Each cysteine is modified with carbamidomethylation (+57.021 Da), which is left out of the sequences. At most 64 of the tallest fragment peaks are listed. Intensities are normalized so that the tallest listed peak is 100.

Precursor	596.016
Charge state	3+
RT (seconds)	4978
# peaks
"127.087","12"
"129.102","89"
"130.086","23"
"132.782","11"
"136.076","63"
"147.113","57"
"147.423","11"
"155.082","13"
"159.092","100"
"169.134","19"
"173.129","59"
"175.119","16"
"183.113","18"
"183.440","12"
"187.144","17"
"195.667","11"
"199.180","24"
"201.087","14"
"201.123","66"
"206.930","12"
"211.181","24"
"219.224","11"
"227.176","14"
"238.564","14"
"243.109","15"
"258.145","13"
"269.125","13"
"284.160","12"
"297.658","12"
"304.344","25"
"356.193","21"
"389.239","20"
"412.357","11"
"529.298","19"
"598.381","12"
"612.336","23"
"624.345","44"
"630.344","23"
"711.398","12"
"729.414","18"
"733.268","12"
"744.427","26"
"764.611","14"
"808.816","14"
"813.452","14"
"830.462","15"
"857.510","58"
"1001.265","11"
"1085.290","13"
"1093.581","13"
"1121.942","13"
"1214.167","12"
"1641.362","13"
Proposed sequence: KAETVTVTVINQLLEK
Certainty: very high
Modifications: none
Chemical formula: C79H140N20O26
Neutral mass: 1785.026 Da
Fragment matches:
mz,ion
129.102,y1-18
857.510,y7
147.113,y1
744.427,y6
130.086,y1-17
630.344,b6
612.336,b6-18
356.193,int(INQ)
389.239,y3
529.298,b5
729.414,b7
183.113,b2-17
830.462,b8
258.145,y2-18
711.398,b7-18

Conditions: For digestion, trypsin was used. The data come from Q Exactive.